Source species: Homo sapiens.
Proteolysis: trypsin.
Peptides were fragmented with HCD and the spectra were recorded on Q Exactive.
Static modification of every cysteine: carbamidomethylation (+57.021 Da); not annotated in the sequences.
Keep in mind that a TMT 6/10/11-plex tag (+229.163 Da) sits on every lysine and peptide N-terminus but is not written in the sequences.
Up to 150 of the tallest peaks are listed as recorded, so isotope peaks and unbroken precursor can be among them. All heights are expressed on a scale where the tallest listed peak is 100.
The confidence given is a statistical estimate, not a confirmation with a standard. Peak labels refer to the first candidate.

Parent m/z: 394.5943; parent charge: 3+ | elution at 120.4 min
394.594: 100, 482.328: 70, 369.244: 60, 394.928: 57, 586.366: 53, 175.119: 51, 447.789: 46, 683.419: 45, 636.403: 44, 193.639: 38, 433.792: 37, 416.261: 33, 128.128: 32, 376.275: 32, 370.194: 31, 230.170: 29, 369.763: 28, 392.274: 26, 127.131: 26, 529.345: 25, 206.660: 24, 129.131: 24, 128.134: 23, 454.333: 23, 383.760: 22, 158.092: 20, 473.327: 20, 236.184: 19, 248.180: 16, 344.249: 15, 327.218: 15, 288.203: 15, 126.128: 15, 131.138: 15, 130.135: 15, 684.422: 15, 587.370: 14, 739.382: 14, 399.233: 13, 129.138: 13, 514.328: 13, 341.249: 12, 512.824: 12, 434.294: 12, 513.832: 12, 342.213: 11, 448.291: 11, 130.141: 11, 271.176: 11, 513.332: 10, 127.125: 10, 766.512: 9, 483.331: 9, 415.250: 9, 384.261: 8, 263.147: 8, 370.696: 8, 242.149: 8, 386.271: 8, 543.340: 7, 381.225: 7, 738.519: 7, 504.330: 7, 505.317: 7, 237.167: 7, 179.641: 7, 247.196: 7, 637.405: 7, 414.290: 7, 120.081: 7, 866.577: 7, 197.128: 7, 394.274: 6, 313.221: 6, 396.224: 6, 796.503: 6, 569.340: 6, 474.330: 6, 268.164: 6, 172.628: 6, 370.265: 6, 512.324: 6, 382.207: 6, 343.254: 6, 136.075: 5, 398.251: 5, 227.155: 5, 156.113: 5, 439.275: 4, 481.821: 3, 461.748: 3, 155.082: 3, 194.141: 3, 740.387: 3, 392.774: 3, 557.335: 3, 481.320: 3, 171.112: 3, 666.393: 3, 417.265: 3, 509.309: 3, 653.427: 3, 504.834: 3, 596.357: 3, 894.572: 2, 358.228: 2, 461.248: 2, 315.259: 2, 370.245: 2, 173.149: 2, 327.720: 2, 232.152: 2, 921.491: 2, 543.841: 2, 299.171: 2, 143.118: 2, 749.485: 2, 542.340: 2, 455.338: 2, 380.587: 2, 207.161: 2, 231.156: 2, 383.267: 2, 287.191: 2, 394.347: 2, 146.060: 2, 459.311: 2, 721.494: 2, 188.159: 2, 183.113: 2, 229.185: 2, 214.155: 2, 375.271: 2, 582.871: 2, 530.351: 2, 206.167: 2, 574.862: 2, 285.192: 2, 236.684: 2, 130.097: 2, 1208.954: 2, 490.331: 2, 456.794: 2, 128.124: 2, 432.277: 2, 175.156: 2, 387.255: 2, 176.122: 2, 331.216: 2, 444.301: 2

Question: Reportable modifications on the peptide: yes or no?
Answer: No modifications to list.

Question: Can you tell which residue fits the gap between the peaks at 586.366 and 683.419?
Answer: Delta = 97.053; match: proline (P) (residue mass 97.053).

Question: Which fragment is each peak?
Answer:
y1 +R 175.12
y2 +L 288.20
y3 +Q 416.26
y4 +L 529.35
y5 +G 586.37
y6 +P 683.42
y6^2 342.21
y7 +L 796.50
b1 +R 386.27
b1^2 193.64
b4 +LPG 653.43
b4^2 327.22
b5 +L 766.51
b5^2 383.76
b6 +Q 894.57
b6^2 447.79
b7^2 +L 504.33
y1-17 158.09
y2-17 271.18
y3-18 398.25
y3-17 399.23
y5-17 569.34
y6-17 666.39
b2-17 482.33
b4-17 636.40
b5-17 749.49
b6-17^2 439.28
a5 738.52
a6 866.58
precursor^3 394.59
int. GL-28 143.12
int. PG 155.08
int. GL 171.11
int. LQ-28 214.16
int. LQ 242.15
int. LPG 268.16
int. GLQ 299.17
int. PGLQ 396.22
int. PGLQL 509.31
intact tag 230.17
reporter ion 126.13
reporter ion 127.13
reporter ion 127.13
reporter ion 128.12
reporter ion 128.13
reporter ion 128.13
reporter ion 129.13
reporter ion 129.14
reporter ion 130.14
reporter ion 130.14
reporter ion 131.14
y1 M+1 176.12
b1^2 M+1 194.14
b4^2 M+1 327.72
b5^2 M+1 384.26
precursor^3 M+1 394.93
y3 M+1 417.27
b6^2 M+1 448.29
b2-17 M+1 483.33
b7^2 M+1 504.83
y4 M+1 530.35
y5 M+1 587.37
b4-17 M+1 637.41
y6 M+1 684.42

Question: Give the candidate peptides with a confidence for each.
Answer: RLPGLQLR 99%

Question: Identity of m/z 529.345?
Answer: The ion observed at m/z 529.345 is y4. It represents the last 4 residues (LQLR), charge 1+.